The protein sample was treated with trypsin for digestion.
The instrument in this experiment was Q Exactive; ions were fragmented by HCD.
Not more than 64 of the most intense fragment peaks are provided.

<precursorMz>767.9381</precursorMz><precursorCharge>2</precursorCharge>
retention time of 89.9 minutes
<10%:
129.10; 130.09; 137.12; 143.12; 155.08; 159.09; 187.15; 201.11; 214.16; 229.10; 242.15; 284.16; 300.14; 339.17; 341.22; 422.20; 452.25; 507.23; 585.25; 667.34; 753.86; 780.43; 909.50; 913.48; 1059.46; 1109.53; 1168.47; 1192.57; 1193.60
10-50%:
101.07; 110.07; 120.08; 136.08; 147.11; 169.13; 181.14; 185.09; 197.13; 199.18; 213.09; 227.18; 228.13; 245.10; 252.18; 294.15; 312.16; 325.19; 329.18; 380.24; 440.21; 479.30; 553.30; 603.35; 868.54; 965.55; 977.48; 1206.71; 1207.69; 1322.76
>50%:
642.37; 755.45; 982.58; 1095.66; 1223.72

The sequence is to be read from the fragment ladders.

Charge 2+ and m/z 767.9381 put the neutral mass of the precursor at 1533.862 Da.

y fragments, read from the C-terminus, starting with one water and one proton (19.018):
y1 181.14: +162.12 = R(+6.02)
y2 252.18: +71.04 = A
y3 380.24: +128.06 = Q
y4 479.30: +99.06 = V
y5 642.37: +163.07 = Y
y6 755.45: +113.08 = L/I
y7 868.54: +113.09 = L/I
y8 982.58: +114.04 = N
y9 1095.66: +113.08 = L/I
y10 1223.72: +128.06 = Q
Mass difference, last y ion to MH+: 311.15 = a gap (residues unknown)

The b series is read from the N-terminus and starts from a proton (1.007):
b2 213.09: +212.08 = a gap consistent with D + P
b3 312.16: +99.07 = V
b4 440.21: +128.05 = Q
b5 553.30: +113.09 = L/I
b6 667.34: +114.04 = N
b7 780.43: +113.09 = L/I

Reading, N- to C-terminus: [212.08 Da]VQLNLLYVQAR[+6.0201] (unresolved stretches are given as masses). Each L may be isoleucine.

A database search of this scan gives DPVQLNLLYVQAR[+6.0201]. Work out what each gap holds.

Gap 212.08 -> DP (212.080)
Its calculated mass is 1533.861 Da, and the precursor gives 1533.862.

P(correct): 99%
Matched peaks: 181.14: y1, 252.18: y2, 380.24: y3, 479.30: y4, 642.37: y5, 755.45: y6, 868.54: y7, 982.58: y8, 1095.66: y9, 1223.72: y10, 213.09: b2, 312.16: b3, 440.21: b4, 553.30: b5, 667.34: b6, 780.43: b7, 965.55: y8-NH3, 1206.71: y10-NH3, 294.15: b3-H2O, 422.20: b4-H2O, 185.09: a2, 284.16: a3, 169.13: int. PV-CO, 197.13: int. PV, 199.18: int. LL-CO, 214.16: int. QL-CO, 227.18: int. LL, 228.13: int. VQ, 242.15: int. QL, 325.19: int. PVQ, 341.22: int. VQL, 101.07: imm(Q), 136.08: imm(Y)